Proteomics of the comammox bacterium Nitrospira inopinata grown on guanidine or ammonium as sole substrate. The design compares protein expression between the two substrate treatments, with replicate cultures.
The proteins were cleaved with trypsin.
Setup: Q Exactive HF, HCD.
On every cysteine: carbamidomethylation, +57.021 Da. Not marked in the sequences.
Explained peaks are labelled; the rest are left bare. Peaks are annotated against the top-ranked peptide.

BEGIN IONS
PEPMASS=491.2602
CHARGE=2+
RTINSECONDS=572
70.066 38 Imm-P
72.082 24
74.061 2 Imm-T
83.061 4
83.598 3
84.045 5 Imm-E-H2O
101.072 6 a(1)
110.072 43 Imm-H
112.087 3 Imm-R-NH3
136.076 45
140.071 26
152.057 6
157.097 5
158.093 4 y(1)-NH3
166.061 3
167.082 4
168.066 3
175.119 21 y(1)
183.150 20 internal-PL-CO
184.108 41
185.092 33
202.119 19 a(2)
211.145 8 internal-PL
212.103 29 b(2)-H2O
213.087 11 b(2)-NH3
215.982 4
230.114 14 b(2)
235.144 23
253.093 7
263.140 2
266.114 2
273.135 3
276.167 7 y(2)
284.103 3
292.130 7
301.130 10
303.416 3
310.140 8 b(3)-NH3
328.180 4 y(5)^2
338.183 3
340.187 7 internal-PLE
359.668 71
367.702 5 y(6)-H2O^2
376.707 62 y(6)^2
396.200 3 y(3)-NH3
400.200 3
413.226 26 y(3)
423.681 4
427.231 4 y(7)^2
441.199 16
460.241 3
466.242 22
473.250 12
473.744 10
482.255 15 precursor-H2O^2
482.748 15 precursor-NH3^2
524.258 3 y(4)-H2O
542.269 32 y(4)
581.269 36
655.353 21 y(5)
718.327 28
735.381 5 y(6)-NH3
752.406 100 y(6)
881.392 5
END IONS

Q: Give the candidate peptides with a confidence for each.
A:
- QTPLEHTR, probability 99%
Looks chimeric with: VYHDQYR (2+), giving b(2) 263.14, y(2) 338.18, b(3) 400.20, y(3) 466.24, y(4) 581.27, y(5) 718.33, y(6) 881.39